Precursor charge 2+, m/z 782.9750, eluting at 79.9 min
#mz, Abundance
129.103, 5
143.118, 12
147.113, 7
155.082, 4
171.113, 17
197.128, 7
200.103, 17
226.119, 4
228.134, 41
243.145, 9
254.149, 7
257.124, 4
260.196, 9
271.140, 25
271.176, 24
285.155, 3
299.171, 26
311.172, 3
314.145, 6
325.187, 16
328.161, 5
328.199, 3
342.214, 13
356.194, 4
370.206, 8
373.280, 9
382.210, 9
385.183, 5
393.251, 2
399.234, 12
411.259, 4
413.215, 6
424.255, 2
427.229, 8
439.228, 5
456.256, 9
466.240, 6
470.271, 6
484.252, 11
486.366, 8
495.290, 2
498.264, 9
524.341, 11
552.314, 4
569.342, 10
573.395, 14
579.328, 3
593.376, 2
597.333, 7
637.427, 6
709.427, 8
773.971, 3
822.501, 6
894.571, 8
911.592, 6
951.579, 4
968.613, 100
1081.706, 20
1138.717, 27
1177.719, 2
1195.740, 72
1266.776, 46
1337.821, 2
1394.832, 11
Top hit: VAGAAGGIGQPLSLLLK
Probability: 99%
Mods: none
Precursor mass error: +0.4 ppm
Explained intensity: 83%
Bonds covered: 13 of 16
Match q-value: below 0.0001
Measured neutral mass: 1563.935 Da
Cleavage: one end was not made by the enzyme
Fragment ions:
  147.113 y1
  260.196 y2
  373.280 y3
  486.366 y4
  573.395 y5
  911.592 y8
  968.613 y9
  1081.706 y10
  1138.717 y11
  1195.740 y12
  1266.776 y13
  1337.821 y14
  1394.832 y15
  171.113 b2
  228.134 b3
  299.171 b4
  370.206 b5
  427.229 b6
  484.252 b7
  597.333 b8
  129.103 y1-H2O
  894.571 y8-NH3
  951.579 y9-NH3
  1177.719 y12-H2O
  466.240 b7-H2O
  579.328 b8-H2O
  143.118 a2
  271.176 a4
  342.214 a5
  399.234 a6
  456.256 a7
  569.342 a8
  773.971 p-H2O^2
  200.103 internal AGA
  226.119 internal QP
  257.124 internal GAAG
  271.140 internal AGAA
  285.155 internal GGIG
  356.194 internal GIGQ
  411.259 internal PLSL
  524.341 internal PLSLL
  637.427 internal PLSLLL

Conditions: Sampled organism(s): Sordaria macrospora. Sample details: strain: R19027 (wild type); genotype: wild type; genome: PRJNA391581; material: mycelium; time: 7 days; medium: BMM liquid medium; method: trypsin digestion, pH 8. Cleavage enzyme: trypsin.